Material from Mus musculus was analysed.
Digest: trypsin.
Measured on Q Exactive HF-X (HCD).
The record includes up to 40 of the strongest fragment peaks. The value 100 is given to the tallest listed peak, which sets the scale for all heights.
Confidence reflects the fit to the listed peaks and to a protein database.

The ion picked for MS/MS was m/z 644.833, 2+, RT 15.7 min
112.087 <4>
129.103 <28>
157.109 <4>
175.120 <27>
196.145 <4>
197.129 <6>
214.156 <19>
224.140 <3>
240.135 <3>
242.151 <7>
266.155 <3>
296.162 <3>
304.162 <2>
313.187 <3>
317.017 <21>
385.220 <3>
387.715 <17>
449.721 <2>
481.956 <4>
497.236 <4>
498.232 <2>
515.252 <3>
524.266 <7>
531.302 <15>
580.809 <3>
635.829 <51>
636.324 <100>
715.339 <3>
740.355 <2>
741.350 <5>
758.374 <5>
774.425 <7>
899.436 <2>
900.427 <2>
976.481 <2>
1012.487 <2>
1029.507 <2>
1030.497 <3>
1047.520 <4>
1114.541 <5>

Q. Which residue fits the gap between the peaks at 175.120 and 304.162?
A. It works out to 129.042, which fits glutamate (E) (residue mass 129.043).

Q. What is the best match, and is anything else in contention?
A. QIASDKDARER [99%]

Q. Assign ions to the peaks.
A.
* 175.120 = y1
* 304.162 = y2
* 531.302 = y4
* 774.425 = y6
* 387.715 = y6++
* 976.481 = y8
* 1047.520 = y9
* 524.266 = y9++
* 580.809 = y10++
* 242.151 = b2
* 313.187 = b3
* 515.252 = b5
* 758.374 = b7
* 1114.541 = b10
* 157.109 = y1-H2O
* 1029.507 = y9-H2O
* 1030.497 = y9-NH3
* 224.140 = b2-H2O
* 296.162 = b3-NH3
* 497.236 = b5-H2O
* 740.355 = b7-H2O
* 741.350 = b7-NH3
* 214.156 = a2
* 635.829 = parent-H2O++
* 636.324 = parent-NH3++
* 112.087 = immonium R-NH3

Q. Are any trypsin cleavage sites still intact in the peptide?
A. The count is 2, after K6 and R9.

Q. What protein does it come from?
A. Nuclear receptor corepressor 1 (Ncor1, Q60974), residues 1956 to 1966.

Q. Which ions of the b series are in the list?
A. b2, b3, b5, b7 and b10.

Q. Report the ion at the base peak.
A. mz=636.324; ion=parent-NH3++; description=the whole peptide after loss of ammonia